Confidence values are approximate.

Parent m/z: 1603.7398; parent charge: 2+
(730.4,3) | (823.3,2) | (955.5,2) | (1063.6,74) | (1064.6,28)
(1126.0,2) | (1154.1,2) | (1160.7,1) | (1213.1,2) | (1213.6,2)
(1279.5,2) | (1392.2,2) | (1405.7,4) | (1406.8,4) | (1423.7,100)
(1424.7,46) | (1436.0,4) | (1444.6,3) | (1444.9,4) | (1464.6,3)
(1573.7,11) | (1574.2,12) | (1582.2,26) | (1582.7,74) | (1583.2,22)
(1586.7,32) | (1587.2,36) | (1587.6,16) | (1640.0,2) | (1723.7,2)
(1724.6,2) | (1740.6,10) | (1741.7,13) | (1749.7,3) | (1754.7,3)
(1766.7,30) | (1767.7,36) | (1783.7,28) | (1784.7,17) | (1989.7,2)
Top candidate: [Carbamyl]-FESNFNTQATNRNTDGSTDYGILQINSR
P(correct): 30%
Matched peaks:
730.4,y6
1063.6,y9
1423.7,y13
1444.6,y26^2
1783.7,b15
1405.7,y13-18
1766.7,b15-17
1406.8,y13-18 iso1
1424.7,y13 iso1
1767.7,b15-17 iso1
1784.7,b15 iso1

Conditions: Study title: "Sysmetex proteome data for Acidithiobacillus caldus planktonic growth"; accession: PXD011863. The sample was prepared from Acidithiobacillus caldus. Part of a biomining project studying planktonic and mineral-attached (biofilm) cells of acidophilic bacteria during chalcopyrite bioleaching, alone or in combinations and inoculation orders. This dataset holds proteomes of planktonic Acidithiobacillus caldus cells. Recorded for this sample: material: planktonic cells. The protein sample was treated with trypsin for digestion. Instrument used: LTQ Orbitrap Elite. Fragments were measured at unit resolution, so match them within 0.5 m/z.